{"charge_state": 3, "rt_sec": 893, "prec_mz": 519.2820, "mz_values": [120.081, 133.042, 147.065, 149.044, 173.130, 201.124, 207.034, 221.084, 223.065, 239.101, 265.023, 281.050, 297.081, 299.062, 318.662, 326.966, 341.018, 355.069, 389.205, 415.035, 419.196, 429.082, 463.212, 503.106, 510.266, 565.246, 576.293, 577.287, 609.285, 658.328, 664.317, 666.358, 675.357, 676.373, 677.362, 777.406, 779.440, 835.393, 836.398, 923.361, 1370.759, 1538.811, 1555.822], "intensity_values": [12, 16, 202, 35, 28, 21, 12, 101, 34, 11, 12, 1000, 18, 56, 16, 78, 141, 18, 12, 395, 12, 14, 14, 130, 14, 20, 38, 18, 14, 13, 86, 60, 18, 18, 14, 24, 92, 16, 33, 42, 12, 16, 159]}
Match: NAHQNVILSEFKR (0.90)
Formula: C68H110N22O20 | Monoisotopic mass: 1554.8267 Da | Error: -1.6 ppm | Matched intensity: 11% | Bond coverage: 5 of 12 | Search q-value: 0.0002 | Neutral mass: 1554.824 Da
Fragment matches: 779.440 [y6], 664.317 [b6], 666.358 [y5], 777.406 [b7], 565.246 [b5], 677.362 [y11-17^2], 1370.759 [y11], 120.081 [Imm-F], 389.205 [b7^2]

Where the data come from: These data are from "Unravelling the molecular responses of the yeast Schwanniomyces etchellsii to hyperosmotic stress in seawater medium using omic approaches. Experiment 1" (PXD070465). Experimental condition: organism: Schwanniomyces etchellsii; strain: CECT 11406; material: yeast cells. Digested with trypsin. The instrument used was TripleTOF 6600+.